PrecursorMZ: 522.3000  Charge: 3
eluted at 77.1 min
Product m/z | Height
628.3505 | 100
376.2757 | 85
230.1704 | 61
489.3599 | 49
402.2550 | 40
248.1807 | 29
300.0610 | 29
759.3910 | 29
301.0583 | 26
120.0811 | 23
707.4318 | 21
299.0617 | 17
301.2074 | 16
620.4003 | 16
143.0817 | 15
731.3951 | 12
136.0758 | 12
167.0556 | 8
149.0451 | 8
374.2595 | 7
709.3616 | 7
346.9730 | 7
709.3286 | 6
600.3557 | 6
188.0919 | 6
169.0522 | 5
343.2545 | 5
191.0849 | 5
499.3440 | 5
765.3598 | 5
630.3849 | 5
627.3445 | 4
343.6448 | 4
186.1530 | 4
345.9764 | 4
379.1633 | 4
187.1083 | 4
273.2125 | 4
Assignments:
376.2757,y1
489.3599,y2
620.4003,y3
707.4318,y4
301.2074,b1
402.2550,b2
628.3505,b4
759.3910,b5
273.2125,a1
374.2595,a2
600.3557,a4
731.3951,a5
187.1083,int(VS)
230.1704,tag ion
Sequence: [+229.1629]-ATPEMVSMLK[+229.1629]
Confidence: very high
Chemical formula: C63[13C]8H123N13[15N]2O19S2
Error: +0.7 ppm
Matched intensity: 65%
Protein's organism: Mus musculus
Order not fixed by the main ion series: P3-E4

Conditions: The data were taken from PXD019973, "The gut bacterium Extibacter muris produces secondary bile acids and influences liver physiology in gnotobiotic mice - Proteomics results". In terms of species, the sample is from Mus musculus. Conditions of this sample: material: liver. Protease used: trypsin. The measurements were made on Q Exactive HF.